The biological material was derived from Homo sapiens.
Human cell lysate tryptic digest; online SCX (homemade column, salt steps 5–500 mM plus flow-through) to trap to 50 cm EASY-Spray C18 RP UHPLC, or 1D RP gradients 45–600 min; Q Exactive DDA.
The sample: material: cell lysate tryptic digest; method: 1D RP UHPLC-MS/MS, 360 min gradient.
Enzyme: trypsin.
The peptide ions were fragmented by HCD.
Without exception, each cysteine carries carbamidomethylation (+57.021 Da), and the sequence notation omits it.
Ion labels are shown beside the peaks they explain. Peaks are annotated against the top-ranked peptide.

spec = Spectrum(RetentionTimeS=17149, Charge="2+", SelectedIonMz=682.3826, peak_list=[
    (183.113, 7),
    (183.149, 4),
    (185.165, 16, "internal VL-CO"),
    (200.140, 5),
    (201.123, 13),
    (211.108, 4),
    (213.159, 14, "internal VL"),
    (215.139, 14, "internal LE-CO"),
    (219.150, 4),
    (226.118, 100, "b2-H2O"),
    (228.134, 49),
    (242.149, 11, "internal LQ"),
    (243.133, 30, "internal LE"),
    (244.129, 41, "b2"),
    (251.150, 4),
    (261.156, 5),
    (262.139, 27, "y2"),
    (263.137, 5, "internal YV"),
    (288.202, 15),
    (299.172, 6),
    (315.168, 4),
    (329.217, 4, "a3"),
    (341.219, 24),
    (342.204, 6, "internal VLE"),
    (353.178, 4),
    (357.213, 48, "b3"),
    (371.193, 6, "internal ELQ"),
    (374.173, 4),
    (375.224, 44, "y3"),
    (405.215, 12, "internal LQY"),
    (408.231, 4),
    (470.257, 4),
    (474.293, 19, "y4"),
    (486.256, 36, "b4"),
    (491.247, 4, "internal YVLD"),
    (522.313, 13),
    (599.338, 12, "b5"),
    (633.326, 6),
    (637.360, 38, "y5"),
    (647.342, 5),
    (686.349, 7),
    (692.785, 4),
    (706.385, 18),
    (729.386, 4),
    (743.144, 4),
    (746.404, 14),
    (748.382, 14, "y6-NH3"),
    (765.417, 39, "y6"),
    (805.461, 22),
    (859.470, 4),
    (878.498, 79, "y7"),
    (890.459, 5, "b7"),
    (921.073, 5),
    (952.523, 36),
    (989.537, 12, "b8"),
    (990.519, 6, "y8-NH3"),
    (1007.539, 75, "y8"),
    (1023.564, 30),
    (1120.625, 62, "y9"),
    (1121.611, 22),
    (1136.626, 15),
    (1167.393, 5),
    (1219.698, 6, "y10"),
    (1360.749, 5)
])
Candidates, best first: {"[Carbamyl]-TVLELQYVLDK": 0.99}
Modifications: carbamylation on the N-terminus | Bonds covered: 9 of 10 | Precursor neutral mass: 1362.751 Da | Residues the ladder does not order: D10-K11